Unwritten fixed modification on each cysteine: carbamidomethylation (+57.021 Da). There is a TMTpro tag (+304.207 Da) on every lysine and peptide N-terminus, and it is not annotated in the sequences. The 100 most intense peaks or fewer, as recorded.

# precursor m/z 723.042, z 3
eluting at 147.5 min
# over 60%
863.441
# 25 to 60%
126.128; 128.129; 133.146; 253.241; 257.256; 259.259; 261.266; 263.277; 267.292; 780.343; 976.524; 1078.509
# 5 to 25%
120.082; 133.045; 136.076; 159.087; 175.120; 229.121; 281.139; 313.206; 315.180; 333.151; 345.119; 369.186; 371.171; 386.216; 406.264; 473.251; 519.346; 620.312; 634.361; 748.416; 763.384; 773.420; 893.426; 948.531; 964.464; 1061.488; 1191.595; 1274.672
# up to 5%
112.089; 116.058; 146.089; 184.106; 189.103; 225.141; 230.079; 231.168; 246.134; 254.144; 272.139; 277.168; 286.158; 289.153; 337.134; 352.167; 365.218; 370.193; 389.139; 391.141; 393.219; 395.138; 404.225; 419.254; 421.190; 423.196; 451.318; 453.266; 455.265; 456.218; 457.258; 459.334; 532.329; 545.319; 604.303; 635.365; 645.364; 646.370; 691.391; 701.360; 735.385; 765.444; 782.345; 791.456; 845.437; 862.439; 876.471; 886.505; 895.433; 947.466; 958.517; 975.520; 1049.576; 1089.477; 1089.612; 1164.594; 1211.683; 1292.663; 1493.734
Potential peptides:
- TLDGGDIINALCFSPNR: 99%
Calculated mass: 2166.1064 Da
Intensity explained: 52%
Backbone bonds with an ion: 15 of 16
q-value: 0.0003
Precursor neutral mass: 2166.104 Da
Specificity: one end was not made by the enzyme
Order not shown by the fragments: P15-N16
Assignments:
120.08  imm. F
126.13  reporter
128.13  reporter
133.15  reporter
175.12  y1
230.08  int. DGG
272.14  y2-NH3
369.19  y3-NH3
370.19  y3-NH3 13C
386.22  y3
395.14  int. CFS
406.26  b1
421.19  int. LCF
456.22  y4-NH3
473.25  y4
519.35  b2
620.31  y5
634.36  b3
635.37  b3 13C
691.39  b4
701.36  y12-H2O 2+
748.42  b5
780.34  y6
845.44  b6-H2O
863.44  b6
893.43  y7
948.53  a7
958.52  b7-H2O
964.46  y8
976.52  b7
1061.49  y9-NH3
1078.51  y9
1089.61  b8
1191.60  y10
1274.67  b10

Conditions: The sample was obtained from Cricetulus griseus. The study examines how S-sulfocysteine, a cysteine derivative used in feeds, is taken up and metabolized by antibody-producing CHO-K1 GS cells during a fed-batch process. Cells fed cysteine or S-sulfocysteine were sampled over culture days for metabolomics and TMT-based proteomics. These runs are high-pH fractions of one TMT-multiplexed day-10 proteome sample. Conditions of this sample: run type: fraction series; strain: CHO-K1 GS; material: cells; extract: tryptic peptides, high pH reversed-phase fraction; fraction: fraction 3. The enzyme used for digestion was trypsin. Mass spectrometer used: timsTOF Pro.